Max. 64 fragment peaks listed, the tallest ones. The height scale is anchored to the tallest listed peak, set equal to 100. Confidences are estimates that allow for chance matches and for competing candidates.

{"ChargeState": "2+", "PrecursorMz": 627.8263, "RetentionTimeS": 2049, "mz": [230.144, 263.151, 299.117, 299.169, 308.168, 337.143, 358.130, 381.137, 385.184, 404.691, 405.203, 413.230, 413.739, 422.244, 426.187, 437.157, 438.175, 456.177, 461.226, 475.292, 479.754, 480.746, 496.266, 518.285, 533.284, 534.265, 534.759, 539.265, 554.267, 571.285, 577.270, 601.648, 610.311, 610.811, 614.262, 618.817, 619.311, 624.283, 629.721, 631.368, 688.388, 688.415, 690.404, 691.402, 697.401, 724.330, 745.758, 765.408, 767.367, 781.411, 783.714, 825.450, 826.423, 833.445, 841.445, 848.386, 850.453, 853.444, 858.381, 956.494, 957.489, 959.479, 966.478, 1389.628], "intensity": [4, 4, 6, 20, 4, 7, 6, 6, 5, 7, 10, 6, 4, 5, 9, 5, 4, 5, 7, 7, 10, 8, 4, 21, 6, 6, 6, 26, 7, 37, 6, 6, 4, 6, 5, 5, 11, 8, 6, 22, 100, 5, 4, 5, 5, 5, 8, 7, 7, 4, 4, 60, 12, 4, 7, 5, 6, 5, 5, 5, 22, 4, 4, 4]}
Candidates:
1. LGQMHGLLTER | very strong
PTMs: none
Molecular formula: C53H91N17O16S
Precursor error: -13.5 ppm
Share of listed intensity explained: 50%
Backbone bonds with an ion: 7 of 10
Peak annotations: 299.169: b3 | 308.168: int. HGL | 405.203: y3 | 413.230: y7²⁺ | 518.285: y4 | 534.265: y9-NH3²⁺ | 571.285: y10²⁺ | 618.817: parent-H2O²⁺ | 619.311: parent-NH3²⁺ | 624.283: b6 | 631.368: y5 | 688.388: y6 | 825.450: y7 | 850.453: b8 | 956.494: y8

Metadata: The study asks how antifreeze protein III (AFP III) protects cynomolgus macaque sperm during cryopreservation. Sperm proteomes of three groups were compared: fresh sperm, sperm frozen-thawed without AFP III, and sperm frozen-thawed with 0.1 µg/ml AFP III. Sample conditions: organism: Macaca fascicularis; material: sperm. Protein digestion was performed with trypsin. These spectra were measured on timsTOF Pro.